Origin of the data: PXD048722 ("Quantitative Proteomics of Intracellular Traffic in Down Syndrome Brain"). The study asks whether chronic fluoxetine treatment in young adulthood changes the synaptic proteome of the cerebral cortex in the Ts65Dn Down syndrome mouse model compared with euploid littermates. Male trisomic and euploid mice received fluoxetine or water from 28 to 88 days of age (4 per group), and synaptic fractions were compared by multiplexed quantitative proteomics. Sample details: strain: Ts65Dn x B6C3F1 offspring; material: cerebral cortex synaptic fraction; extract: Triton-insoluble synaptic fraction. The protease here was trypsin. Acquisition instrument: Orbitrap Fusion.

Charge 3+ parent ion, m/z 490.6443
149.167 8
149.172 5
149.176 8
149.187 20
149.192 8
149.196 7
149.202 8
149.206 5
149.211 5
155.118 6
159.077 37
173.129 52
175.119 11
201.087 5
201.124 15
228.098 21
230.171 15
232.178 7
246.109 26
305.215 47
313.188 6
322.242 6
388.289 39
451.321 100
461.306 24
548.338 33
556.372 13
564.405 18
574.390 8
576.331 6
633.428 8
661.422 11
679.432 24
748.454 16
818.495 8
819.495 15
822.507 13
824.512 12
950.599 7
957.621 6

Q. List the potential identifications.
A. {"SASIK(tmtpro)DIK(tmtpro)": "99%"}

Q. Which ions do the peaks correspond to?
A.
m/z 451.321: y1+
m/z 564.405: y2+
m/z 679.432: y3+
m/z 556.372: y4++
m/z 159.077: b2+
m/z 246.109: b3+
m/z 661.422: y3-H2O+
m/z 228.098: b3-H2O+
m/z 633.428: int. SIK(tmtpro)
m/z 748.454: int. SIK(tmtpro)D
m/z 305.215: whole tag

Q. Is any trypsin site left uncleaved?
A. 1 in total, after K5.

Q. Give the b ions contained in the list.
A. b2 and b3.